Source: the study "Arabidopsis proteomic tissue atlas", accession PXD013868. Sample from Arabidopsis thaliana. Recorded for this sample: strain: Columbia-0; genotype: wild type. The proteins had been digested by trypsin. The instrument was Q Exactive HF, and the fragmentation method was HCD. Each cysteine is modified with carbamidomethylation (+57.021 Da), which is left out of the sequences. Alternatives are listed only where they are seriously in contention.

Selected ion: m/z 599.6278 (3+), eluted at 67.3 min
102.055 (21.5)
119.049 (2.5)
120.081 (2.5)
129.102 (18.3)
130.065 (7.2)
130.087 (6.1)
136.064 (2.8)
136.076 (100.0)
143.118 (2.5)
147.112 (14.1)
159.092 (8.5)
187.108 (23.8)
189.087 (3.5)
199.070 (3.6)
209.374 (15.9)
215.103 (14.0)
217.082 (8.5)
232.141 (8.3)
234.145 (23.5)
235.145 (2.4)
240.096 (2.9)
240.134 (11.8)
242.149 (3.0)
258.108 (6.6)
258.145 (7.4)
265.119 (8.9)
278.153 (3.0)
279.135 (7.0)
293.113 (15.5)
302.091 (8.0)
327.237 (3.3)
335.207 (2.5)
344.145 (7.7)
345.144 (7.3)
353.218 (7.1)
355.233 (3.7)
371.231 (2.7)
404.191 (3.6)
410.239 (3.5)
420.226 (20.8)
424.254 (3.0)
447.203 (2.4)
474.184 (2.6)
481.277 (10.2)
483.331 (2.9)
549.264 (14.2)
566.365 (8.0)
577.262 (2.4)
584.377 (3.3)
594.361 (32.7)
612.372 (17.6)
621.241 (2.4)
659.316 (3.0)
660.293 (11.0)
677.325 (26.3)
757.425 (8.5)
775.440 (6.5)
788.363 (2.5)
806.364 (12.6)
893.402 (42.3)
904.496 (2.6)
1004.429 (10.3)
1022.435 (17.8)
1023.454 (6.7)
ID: EKLAGLYESEQEWSK 99%
Modified residues: none
Monoisotopic mass: 1795.8628 Da
Precursor error: -0.7 ppm
Explained intensity: 77%
Backbone bonds with an ion: 11 of 14
Observed mass: 1795.862 Da
Ion assignments: 147.11 = y1 +K; 234.15 = y2 +S; 420.23 = y3 +W; 549.26 = y4 +E; 677.33 = y5 +Q; 806.36 = y6 +E; 893.40 = y7 +S; 447.20 = y7++; 1022.44 = y8 +E; 258.15 = b2 +EK; 371.23 = b3 +L; 612.37 = b6 +AGL; 775.44 = b7 +Y; 129.10 = y1-H2O; 130.09 = y1-NH3; 659.32 = y5-H2O; 660.29 = y5-NH3; 788.36 = y6-H2O; 1004.43 = y8-H2O; 240.13 = b2-H2O; 353.22 = b3-H2O; 424.25 = b4-H2O; 481.28 = b5-H2O; 594.36 = b6-H2O; 757.43 = b7-H2O; 102.06 = a1; 584.38 = a6; 189.09 = int(ES-CO); 199.07 = int(ES-H2O); 217.08 = int(ES); 240.10 = int(EQ-H2O); 242.15 = int(LAG); 258.11 = int(EQ); 265.12 = int(YE-CO); 293.11 = int(YE); 355.23 = int(LAGL); 474.18 = int(ESEQ); 136.08 = immonium Y; 159.09 = immonium W